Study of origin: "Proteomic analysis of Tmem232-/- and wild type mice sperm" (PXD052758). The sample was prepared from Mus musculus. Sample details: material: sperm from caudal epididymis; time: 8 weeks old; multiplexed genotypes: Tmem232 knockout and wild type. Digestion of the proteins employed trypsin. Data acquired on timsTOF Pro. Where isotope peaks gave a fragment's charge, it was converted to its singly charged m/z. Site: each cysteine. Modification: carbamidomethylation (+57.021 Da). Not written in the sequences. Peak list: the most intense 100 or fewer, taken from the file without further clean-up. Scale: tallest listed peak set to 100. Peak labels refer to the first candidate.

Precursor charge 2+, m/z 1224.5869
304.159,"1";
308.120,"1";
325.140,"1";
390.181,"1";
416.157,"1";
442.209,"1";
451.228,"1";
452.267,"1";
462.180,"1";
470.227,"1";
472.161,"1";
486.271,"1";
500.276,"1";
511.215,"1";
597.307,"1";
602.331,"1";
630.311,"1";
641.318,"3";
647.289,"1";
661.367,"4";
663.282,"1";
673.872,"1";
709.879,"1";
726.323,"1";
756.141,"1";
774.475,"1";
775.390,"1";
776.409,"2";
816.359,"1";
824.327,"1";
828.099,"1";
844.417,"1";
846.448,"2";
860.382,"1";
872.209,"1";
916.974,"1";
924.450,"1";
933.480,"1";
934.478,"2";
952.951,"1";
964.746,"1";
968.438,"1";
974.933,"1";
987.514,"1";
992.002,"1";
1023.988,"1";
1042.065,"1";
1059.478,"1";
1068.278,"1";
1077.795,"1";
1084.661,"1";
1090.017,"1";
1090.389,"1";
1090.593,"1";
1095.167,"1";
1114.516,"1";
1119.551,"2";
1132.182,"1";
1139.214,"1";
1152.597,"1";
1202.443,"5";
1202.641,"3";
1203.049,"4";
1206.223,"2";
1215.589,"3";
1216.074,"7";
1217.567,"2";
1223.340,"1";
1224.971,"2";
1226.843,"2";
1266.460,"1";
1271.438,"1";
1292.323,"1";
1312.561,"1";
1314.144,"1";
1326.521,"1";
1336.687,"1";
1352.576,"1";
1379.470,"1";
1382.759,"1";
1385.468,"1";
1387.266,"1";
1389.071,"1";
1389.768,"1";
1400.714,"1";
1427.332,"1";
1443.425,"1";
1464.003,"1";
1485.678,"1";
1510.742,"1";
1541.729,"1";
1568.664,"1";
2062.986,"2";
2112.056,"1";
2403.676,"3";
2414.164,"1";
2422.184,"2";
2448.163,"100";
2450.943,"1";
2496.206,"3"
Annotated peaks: 304.159 [y2]; 451.228 [y3]; 661.367 [y5]; 846.448 [y7]; 933.480 [y8]; 1119.551 [y9]; 641.318 [b6]; 511.215 [b5-NH3]; 924.450 [b9-NH3]; 1312.561 [b12-NH3]; 1215.589 [precursor-H2O 2+]; 1216.074 [precursor-NH3 2+]; 2448.163 [precursor]; 934.478 [y8 isotope]
Putative peptide: QNVEGITQAMQEWSANPLFER
Est. probability: 0.90
Modifications: none
Theoretical neutral mass: 2447.1540 Da
Precursor error: +2.2 ppm
Intensity explained: 62%
Bond coverage: 7 of 20
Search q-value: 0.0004